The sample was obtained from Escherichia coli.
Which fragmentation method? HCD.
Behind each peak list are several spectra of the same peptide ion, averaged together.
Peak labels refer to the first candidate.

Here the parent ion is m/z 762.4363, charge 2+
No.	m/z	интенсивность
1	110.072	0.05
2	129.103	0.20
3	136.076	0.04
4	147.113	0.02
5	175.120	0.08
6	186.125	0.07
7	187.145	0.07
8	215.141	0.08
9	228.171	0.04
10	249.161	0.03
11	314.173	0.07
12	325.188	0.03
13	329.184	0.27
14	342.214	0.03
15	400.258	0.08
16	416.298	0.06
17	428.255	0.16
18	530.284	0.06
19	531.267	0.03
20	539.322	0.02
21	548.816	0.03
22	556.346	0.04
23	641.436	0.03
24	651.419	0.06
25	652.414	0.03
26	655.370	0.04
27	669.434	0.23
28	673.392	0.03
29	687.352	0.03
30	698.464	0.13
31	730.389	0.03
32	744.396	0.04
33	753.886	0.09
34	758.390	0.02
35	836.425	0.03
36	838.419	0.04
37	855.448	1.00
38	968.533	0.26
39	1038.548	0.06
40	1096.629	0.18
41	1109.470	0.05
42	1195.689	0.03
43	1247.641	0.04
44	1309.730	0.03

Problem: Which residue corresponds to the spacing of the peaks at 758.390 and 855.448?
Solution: For a gap of 97.058, the match is proline (P), with residue mass 97.053.

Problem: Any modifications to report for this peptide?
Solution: Modifications to report: none.

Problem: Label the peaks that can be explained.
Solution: y1 = 175.120 | y5 = 531.267 | y7 = 687.352 | y8 = 758.390 | y9 = 855.448 | y10 = 968.533 | y11 = 1096.629 | y11^2+ = 548.816 | y12 = 1195.689 | y13 = 1309.730 | y13^2+ = 655.370 | b2 = 215.141 | b3 = 329.184 | b4 = 428.255 | b5 = 556.346 | b6 = 669.434 | y9-NH3 = 838.419 | b5-NH3 = 539.322 | b6-H2O = 651.419 | b6-NH3 = 652.414 | a2 = 187.145 | a4 = 400.258 | a6 = 641.436 | VK internal = 228.171 | PAGV internal = 325.188 | NVK internal = 342.214

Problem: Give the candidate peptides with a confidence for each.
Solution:
1. TLNVKIPAGVGNGQR (prob. 0.99)

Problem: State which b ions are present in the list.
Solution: b2, b3, b4, b5 and b6.